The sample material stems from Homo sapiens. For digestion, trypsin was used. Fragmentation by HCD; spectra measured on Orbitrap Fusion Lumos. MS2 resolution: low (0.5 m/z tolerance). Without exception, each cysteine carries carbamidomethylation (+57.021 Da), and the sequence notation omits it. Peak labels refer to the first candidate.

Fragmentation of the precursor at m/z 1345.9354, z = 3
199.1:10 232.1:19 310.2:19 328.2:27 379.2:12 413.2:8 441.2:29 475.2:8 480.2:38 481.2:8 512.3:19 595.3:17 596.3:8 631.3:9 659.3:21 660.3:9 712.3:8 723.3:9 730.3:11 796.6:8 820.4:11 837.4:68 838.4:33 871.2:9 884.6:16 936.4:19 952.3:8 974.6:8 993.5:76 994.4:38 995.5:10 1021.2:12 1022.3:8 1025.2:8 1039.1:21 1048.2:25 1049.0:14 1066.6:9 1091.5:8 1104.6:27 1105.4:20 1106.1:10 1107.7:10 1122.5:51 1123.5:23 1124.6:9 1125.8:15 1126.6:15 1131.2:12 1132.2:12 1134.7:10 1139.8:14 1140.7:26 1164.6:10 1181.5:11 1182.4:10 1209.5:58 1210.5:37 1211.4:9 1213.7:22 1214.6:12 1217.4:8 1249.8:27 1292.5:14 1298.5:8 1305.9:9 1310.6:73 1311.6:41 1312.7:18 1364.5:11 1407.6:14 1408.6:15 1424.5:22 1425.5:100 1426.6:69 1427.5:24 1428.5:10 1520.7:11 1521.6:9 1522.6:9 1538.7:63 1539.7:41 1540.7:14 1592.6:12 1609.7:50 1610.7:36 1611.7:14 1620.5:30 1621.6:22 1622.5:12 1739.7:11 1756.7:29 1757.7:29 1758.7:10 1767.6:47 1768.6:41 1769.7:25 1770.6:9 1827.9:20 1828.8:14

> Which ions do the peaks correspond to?
ion	m/z
b11 or y13	1425.5
y9	993.5
y12	1310.6
y7	837.4
y14	1538.7
y11	1209.5
y10	1122.5
y15	1609.7
y12+i	1311.6
y14+i	1539.7
y9+i	994.4
y4	480.2
y11+i	1210.5
y15+i	1610.7
y7+i	838.4
y16+i	1757.7
y16	1756.7
b21(2+)	1249.8
b19(2+)	1140.7
y10+i	1123.5
y17	1827.9
y8	936.4
y2	232.1
b8(2+)	512.3
y5	595.3
y13-NH3	1408.6
y17+i	1828.8
y12-H2O	1292.5
y13-H2O	1407.6
y3	379.2
y14-H2O	1520.7
y16-NH3	1739.7
y21(2+)	1134.7
b12	1522.6
y6	723.3
y14-H2O+i	1521.6
b22(2+) or y24(2+)	1305.9
y5+i	596.3
y15-H2O(2+)	796.6
y4+i	481.2

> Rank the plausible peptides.
- KCPCCYGPLECPVFPTELAFALDTSEGVNQDTFGR [99%]

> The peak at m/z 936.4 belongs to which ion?
m/z 936.4: y8, the last 8 residues (VNQDTFGR), charge 1+.

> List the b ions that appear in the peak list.
b8, b12, b19 and b21.

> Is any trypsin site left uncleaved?
Missed after K1; count 1.